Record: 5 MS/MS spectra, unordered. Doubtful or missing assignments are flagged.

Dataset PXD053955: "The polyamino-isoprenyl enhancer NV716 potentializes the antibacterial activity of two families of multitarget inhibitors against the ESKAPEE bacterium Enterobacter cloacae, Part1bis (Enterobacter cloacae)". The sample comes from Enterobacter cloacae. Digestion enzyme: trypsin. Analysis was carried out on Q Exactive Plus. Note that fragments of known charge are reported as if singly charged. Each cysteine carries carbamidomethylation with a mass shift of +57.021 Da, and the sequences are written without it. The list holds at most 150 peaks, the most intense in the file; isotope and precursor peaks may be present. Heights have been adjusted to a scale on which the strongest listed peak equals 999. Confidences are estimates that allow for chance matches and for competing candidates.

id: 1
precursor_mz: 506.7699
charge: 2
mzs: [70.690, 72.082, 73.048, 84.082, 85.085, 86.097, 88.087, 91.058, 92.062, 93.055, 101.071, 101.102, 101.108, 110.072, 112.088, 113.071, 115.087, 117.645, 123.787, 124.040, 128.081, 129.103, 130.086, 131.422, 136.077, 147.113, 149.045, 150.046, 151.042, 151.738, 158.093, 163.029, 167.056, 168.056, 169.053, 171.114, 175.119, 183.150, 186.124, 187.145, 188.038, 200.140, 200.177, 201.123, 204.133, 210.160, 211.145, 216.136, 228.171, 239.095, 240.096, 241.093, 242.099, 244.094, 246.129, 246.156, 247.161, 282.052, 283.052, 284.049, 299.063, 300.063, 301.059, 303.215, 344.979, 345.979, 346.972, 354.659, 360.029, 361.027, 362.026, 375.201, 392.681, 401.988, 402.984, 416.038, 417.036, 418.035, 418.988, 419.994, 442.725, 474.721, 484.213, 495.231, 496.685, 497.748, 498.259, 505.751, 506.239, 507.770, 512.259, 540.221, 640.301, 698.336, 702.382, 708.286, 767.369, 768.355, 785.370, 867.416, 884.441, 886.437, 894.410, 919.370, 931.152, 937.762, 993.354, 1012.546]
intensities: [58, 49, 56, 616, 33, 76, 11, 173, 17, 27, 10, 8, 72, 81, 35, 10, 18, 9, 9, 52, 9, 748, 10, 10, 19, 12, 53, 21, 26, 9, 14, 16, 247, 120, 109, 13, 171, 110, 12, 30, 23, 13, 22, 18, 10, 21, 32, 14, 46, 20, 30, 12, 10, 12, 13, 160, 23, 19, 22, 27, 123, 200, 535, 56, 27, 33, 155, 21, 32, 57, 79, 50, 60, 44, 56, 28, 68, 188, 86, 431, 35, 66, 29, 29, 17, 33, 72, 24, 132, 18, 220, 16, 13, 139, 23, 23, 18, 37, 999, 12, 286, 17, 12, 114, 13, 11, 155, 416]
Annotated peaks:
175.119,y(1)
246.156,y(2)
375.201,y(3)
512.259,y(4)
698.336,y(5)
785.370,y(6)
884.441,y(7)
442.725,y(7)²⁺
228.171,b(2)
158.093,y(1)-NH3
495.231,y(4)-NH3
767.369,y(6)-H2O
768.355,y(6)-NH3
867.416,y(7)-NH3
210.160,b(2)-H2O
211.145,b(2)-NH3
101.108,a(1)
200.177,a(2)
498.259,precursor-NH3²⁺
540.221,internal SWHE
72.082,imm. V
84.082,imm. K-NH3
110.072,imm. H
112.088,imm. R-NH3
85.085,imm. K-NH3 iso1
247.161,y(2) iso1
Sequences that fit:
  KVSWHEAR | 0.99

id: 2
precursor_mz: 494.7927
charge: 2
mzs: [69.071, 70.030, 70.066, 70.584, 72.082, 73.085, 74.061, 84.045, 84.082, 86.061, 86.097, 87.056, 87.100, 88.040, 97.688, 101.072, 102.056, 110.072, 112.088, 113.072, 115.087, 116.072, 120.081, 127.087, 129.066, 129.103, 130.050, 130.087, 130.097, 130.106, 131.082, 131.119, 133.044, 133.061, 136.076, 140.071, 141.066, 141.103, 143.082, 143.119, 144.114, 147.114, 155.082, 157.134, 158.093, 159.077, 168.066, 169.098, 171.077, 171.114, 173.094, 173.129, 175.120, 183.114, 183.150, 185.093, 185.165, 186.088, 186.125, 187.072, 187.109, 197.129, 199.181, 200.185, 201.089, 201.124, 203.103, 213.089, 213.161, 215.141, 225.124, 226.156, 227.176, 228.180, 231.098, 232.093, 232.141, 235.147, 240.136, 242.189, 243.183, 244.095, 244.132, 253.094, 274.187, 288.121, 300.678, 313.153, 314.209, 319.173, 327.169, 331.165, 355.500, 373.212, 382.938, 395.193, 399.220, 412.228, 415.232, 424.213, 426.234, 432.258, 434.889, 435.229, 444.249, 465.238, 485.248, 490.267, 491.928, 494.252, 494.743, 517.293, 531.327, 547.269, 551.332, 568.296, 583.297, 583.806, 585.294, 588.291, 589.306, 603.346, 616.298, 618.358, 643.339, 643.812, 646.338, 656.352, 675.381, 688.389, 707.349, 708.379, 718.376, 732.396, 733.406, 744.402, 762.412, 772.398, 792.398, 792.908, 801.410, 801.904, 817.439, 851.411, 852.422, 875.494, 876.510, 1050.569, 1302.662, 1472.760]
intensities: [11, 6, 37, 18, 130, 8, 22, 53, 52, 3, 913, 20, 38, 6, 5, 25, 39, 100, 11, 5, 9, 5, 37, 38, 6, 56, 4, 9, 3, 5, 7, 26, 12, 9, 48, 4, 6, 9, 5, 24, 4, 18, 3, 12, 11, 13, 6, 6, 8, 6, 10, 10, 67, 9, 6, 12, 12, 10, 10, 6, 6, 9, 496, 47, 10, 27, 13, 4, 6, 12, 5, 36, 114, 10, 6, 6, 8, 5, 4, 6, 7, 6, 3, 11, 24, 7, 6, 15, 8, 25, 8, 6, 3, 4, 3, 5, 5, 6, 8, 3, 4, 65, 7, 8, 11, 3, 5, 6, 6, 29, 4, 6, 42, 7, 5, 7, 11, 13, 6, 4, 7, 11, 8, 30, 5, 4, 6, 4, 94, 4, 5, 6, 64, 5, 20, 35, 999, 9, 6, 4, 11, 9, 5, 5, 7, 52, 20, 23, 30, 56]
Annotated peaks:
175.120,y(1)
232.141,y(2)
319.173,y(3)
432.258,y(4)
531.327,y(5)
618.358,y(6)
675.381,y(7)
762.412,y(8)
875.494,y(9)
227.176,b(2)
314.209,b(3)
158.093,y(1)-NH3
415.232,y(4)-NH3
300.678,y(6)-H2O²⁺
744.402,y(8)-H2O
199.181,a(2)
169.098,internal SV-H2O
173.129,internal IS-CO
183.114,internal IS-H2O
185.165,internal VL-CO
187.109,internal SV
201.124,internal IS
213.161,internal VL
232.093,internal SGS
244.132,internal GSV
331.165,internal SGSV
72.082,imm. V
86.097,imm. L/I
112.088,imm. R-NH3
73.085,imm. V iso1
87.100,imm. L/I iso1
200.185,a(2) iso1
228.180,b(2) iso1
Sequences that fit:
  LISGSVLSGR | 0.50
  IISGSVLSGR | 0.50

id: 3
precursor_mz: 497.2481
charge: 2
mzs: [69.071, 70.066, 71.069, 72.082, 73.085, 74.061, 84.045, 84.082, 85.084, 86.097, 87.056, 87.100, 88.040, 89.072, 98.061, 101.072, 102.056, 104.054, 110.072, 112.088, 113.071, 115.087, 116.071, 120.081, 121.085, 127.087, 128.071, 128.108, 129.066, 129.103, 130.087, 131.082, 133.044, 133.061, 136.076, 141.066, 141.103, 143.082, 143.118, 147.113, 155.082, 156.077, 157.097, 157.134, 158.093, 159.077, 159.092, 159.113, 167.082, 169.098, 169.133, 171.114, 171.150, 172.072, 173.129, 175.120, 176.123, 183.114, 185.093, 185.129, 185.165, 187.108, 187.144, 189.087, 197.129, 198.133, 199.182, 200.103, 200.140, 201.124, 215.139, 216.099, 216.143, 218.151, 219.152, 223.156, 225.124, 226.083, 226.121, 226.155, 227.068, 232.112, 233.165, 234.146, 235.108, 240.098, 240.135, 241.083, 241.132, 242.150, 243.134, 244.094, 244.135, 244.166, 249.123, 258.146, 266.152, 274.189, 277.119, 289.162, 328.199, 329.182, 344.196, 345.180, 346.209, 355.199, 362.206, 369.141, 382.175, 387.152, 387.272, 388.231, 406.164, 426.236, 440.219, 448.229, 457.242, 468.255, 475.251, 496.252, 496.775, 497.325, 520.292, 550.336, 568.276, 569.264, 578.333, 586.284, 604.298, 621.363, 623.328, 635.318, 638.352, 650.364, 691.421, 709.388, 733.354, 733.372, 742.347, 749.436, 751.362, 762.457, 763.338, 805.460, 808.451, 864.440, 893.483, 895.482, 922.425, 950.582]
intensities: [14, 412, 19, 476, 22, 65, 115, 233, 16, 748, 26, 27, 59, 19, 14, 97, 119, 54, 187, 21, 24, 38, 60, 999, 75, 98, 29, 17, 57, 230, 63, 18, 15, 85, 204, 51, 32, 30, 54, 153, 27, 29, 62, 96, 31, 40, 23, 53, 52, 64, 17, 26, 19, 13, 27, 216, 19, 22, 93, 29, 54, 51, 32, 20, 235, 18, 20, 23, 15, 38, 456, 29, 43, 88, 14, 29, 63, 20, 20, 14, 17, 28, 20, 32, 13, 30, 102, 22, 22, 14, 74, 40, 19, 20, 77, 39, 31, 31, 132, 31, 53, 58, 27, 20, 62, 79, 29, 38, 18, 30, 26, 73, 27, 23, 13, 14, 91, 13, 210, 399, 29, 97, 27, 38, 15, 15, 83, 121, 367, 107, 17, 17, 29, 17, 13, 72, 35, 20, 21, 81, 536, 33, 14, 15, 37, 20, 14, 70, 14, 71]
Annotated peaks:
147.113,y(1)
218.151,y(2)
346.209,y(3)
475.251,y(4)
604.298,y(5)
751.362,y(6)
864.440,y(7)
243.134,b(2)
129.103,y(1)-H2O
130.087,y(1)-NH3
200.140,y(2)-H2O
201.124,y(2)-NH3
328.199,y(3)-H2O
329.182,y(3)-NH3
457.242,y(4)-H2O
586.284,y(5)-H2O
733.354,y(6)-H2O
225.124,b(2)-H2O
102.056,a(1)
215.139,a(2)
362.206,a(3)
200.103,internal QA
249.123,internal FE-CO
277.119,internal FE
369.141,internal EEQ-H2O
387.152,internal EEQ
406.164,internal FEE
84.045,imm. E-H2O
84.082,imm. K-NH3
86.097,imm. L/I
101.072,imm. Q
120.081,imm. F
85.084,imm. K-NH3 iso1
87.100,imm. L/I iso1
121.085,imm. F iso1
216.143,a(2) iso1
219.152,y(2) iso1
244.135,b(2) iso1
Sequences that fit:
  ELFEEQAK | 0.99

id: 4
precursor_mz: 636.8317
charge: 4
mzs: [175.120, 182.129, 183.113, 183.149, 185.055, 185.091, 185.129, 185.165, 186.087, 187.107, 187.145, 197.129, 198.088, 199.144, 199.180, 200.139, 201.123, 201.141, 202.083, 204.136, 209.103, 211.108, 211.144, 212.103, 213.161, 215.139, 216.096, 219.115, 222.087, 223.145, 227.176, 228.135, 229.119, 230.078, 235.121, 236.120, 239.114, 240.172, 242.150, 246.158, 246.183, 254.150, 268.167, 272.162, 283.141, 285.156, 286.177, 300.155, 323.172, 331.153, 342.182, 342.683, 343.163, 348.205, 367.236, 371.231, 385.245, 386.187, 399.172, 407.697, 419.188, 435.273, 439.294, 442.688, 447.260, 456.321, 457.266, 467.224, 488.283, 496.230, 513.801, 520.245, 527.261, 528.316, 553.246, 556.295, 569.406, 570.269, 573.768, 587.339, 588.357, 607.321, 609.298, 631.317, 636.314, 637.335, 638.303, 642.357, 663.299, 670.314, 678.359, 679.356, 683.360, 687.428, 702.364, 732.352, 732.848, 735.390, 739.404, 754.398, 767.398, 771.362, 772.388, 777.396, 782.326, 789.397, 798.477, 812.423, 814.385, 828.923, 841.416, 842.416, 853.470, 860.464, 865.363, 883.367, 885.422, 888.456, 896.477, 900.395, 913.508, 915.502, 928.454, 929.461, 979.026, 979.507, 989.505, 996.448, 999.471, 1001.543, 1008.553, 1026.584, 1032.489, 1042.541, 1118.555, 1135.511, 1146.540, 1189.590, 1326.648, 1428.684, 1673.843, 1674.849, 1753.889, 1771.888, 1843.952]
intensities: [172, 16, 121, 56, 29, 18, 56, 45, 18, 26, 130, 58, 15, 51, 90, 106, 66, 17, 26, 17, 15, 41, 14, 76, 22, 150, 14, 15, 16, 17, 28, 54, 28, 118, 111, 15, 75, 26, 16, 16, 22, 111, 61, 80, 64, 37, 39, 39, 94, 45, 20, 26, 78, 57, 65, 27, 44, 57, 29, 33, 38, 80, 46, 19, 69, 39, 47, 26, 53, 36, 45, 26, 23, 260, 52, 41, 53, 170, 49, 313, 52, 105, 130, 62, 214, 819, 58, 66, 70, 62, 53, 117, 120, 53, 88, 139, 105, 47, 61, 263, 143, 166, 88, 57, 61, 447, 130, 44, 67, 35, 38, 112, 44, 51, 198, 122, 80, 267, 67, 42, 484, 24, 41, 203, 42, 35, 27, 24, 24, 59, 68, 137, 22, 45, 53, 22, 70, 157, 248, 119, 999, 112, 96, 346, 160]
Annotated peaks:
246.183,y(2)
528.316,y(5)
642.357,y(6)
860.464,y(8)
989.505,y(9)
1118.555,y(10)
1189.590,y(11)
1326.648,y(12)
732.352,y(13)²⁺
1673.843,y(15)
1843.952,y(17)
979.026,y(18)²⁺
228.135,b(2)
285.156,b(3)
678.359,b(13)²⁺
828.923,y(15)-NH3²⁺
211.108,b(2)-NH3
399.172,b(4)-NH3
570.269,b(6)-H2O
683.360,b(7)-H2O
754.398,b(8)-H2O
853.470,b(9)-H2O
200.139,a(2)
268.167,internal AVP
283.141,internal PNA
286.177,internal ATL
348.205,internal PIH
385.245,internal TLAV
201.141,a(2) iso1
732.848,y(13)²⁺ iso1
1674.849,y(15) iso1
Sequences that fit:
  QVGMATLAVPIHHAEEAFNPNAVK | 0.99

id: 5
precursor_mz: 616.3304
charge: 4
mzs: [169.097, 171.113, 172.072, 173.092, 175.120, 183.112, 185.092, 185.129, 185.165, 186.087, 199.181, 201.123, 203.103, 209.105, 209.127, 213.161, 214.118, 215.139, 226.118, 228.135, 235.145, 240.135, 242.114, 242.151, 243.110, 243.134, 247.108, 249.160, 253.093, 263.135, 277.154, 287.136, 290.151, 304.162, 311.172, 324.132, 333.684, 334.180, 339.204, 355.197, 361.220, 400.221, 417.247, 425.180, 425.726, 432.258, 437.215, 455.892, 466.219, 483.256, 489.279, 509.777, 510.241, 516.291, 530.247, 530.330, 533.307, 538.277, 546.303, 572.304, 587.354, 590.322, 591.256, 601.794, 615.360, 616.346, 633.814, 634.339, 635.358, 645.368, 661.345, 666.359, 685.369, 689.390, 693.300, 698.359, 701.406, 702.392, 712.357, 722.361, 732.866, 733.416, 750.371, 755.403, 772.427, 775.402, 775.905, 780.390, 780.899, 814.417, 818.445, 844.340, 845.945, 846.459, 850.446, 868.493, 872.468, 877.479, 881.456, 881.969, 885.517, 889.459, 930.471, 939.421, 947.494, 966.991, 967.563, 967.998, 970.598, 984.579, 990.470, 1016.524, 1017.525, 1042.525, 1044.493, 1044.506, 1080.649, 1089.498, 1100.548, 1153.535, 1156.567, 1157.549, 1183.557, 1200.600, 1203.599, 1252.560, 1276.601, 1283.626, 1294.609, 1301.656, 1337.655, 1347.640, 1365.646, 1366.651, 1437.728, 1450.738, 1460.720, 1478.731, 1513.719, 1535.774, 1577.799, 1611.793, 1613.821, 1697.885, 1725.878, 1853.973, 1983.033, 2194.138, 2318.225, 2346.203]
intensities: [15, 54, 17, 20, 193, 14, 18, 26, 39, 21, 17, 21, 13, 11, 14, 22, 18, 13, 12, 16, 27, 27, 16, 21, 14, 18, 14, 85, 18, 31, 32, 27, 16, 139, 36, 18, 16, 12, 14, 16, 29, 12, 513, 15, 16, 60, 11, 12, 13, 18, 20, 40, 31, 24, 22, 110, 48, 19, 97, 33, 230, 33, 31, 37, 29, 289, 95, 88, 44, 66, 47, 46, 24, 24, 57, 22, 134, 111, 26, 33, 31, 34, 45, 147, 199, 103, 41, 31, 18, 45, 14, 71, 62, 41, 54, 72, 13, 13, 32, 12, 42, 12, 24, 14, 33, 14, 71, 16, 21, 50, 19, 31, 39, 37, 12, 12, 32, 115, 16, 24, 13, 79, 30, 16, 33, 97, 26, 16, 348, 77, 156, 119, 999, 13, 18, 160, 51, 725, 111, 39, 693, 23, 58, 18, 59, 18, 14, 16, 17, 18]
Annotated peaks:
175.120,y(1)
304.162,y(2)
417.247,y(3)
209.127,y(3)²⁺
530.330,y(4)
587.354,y(5)
772.427,y(7)
885.517,y(8)
984.579,y(9)
277.154,b(2)
814.417,b(7)
1042.525,b(9)
1157.549,b(10)
1294.609,b(11)
1365.646,b(12)
455.892,b(12)³⁺
1478.731,b(13)
1577.799,b(14)
845.945,b(15)²⁺
881.456,b(16)²⁺
966.991,b(18)²⁺
287.136,y(2)-NH3
400.221,y(3)-NH3
755.403,y(7)-NH3
868.493,y(8)-NH3
967.563,y(9)-NH3
1080.649,y(10)-NH3
702.392,y(13)-NH3²⁺
1276.601,b(11)-H2O
1347.640,b(12)-H2O
1460.720,b(13)-H2O
249.160,a(2)
1337.655,a(12)
1450.738,a(13)
171.113,internal GL
172.072,internal NG
185.129,internal AI
185.165,internal IV-CO
186.087,internal AN
209.105,internal HA
213.161,internal IV
215.139,internal EI-CO
243.110,internal ANG
243.134,internal EI
253.093,internal DH
324.132,internal GHE
425.180,internal TGHE
437.215,internal GHEI
1366.651,b(12) iso1
Sequences that fit:
  IYTGHEILDDHAIVIANGLIER | 0.99